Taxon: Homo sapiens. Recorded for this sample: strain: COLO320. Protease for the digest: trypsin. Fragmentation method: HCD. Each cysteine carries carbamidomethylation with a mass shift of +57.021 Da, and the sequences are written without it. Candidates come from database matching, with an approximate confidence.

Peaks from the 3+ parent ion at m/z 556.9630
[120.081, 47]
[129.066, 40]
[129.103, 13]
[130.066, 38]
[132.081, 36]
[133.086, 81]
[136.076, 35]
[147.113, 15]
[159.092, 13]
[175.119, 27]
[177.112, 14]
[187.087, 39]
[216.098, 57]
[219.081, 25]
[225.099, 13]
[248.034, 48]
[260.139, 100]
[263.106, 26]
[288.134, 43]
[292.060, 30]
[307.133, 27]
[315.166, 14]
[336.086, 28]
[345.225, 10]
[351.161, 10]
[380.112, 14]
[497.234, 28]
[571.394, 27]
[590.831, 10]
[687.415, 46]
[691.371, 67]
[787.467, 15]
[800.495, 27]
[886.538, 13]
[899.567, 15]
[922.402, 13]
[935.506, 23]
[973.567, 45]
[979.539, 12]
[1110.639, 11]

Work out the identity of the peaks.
{"a2": 260.139, "y13++": 691.371, "y9": 973.567, "b2": 288.134, "y5": 571.394, "y1": 175.119, "y7": 787.467, "imm. W": 159.092, "y8": 886.538, "y3": 345.225}

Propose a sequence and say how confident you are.
1. TWPSSHSVTDILGIR [99%]

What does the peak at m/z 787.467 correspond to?
m/z 787.467 is assigned as y7, that is, the last 7 residues (TDILGIR), charge 1+.

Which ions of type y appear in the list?
y1, y3, y5, y7, y8, y9 and y13.

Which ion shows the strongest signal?
The peak at m/z 260.139 is assigned to a2, which represents the first 2 residues (TW), charge 1+, minus CO.

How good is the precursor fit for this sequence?
The theoretical m/z is 556.9616, which gives an error of +2.4 ppm.